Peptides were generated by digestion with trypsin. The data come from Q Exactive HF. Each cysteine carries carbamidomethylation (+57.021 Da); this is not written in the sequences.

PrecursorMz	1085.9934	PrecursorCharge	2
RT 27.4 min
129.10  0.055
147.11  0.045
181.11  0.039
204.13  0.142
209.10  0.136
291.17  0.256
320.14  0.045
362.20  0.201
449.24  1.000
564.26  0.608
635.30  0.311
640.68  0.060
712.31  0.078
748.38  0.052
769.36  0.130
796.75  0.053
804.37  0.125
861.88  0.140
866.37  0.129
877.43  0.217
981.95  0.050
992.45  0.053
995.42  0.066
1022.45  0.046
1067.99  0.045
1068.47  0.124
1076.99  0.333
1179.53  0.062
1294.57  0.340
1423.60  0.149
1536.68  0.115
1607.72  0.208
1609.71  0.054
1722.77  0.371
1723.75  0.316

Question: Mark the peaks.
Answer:
147.11 y1 +K
204.13 y2 +G
291.17 y3 +S
362.20 y4 +A
449.24 y5 +S
564.26 y6 +N[+0.9840]
635.30 y7 +A
748.38 y8 +I
877.43 y9 +E
992.45 y10 +D
981.95 y18++
209.10 b2 +HA
866.37 b7
995.42 b8 +E
1179.53 b10 +LA
1294.57 b11 +D
1423.60 b12 +E
712.31 b12++
1536.68 b13 +I
1607.72 b14 +A
804.37 b14++
1722.77 b15 +N[+0.9840]
861.88 b15++
129.10 y1-H2O
320.14 b3-H2O
181.11 a2
1076.99 prec-H2O++

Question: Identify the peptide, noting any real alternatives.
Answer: HAEQERDELADEIAN[+0.9840]SASGK
Chance of being right: 99%
Alternative assignments: nothing close

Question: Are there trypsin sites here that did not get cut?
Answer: 1: after R6.